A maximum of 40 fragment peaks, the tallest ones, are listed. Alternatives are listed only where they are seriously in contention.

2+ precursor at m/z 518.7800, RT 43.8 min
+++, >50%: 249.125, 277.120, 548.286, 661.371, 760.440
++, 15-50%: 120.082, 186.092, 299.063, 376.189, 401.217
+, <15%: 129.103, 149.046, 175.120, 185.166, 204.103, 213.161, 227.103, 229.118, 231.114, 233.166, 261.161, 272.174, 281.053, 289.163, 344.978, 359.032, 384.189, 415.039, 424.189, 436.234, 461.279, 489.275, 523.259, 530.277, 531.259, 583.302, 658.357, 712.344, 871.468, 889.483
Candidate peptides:
- FEVIFPER: near certain
Explained intensity: 88%
Protein match: DnaJ homolog subfamily B member 1 (DNAJB1, P25685)
Protein positions: 318-325
Observed mass: 1035.545 Da
Stretches of unproven order: P6-E7
Annotated peaks:
175.12,y1
401.22,y3
548.29,y4
661.37,y5
760.44,y6
889.48,y7
277.12,b2
376.19,b3
489.28,b4
384.19,y3-NH3
530.28,y4-H2O
531.26,y4-NH3
871.47,y7-H2O
249.13,a2
461.28,a4
185.17,int(VI-CO)
213.16,int(VI)
227.10,int(PE)
229.12,int(EV)
233.17,int(IF-CO)
261.16,int(IF)
120.08,imm. F

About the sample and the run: The sample analysed here came from Homo sapiens. The fragments were produced by HCD.